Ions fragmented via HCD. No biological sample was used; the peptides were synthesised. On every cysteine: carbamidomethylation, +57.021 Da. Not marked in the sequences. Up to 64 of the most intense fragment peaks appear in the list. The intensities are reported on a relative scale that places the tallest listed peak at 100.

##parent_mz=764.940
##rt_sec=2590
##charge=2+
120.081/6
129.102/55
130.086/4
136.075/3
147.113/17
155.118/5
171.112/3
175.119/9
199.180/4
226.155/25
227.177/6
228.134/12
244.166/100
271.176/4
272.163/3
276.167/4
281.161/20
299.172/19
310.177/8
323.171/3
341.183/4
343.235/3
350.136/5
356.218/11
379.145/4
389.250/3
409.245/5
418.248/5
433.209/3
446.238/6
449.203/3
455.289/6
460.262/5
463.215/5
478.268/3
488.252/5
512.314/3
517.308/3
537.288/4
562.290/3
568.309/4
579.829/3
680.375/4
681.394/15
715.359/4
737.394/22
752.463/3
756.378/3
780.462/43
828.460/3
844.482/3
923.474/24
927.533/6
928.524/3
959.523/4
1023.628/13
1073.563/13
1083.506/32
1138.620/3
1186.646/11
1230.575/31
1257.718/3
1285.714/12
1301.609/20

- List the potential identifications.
  LGTSFPKLDNLVPK
Confidence: very high

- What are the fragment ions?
  147.113 = y1, 244.166 = y2, 343.235 = y3, 1023.628 = y9, 512.314 = y9^2, 1257.718 = y11, 171.112 = b2, 272.163 = b3, 844.482 = b8, 959.523 = b9, 1073.563 = b10, 537.288 = b10^2, 1186.646 = b11, 1285.714 = b12, 129.102 = y1-18, 130.086 = y1-17, 226.155 = y2-18, 780.462 = y7-18, 341.183 = b4-18, 488.252 = b5-18, 433.209 = int TSFP, 568.309 = int PKLDN, 681.394 = int PKLDNL, 120.081 = Imm-F

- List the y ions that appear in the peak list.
  y1, y2, y3, y9 and y11.

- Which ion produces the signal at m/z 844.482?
  m/z: 844.482 | Ion: b8 | Description: the first 8 residues (LGTSFPKL), charge 1+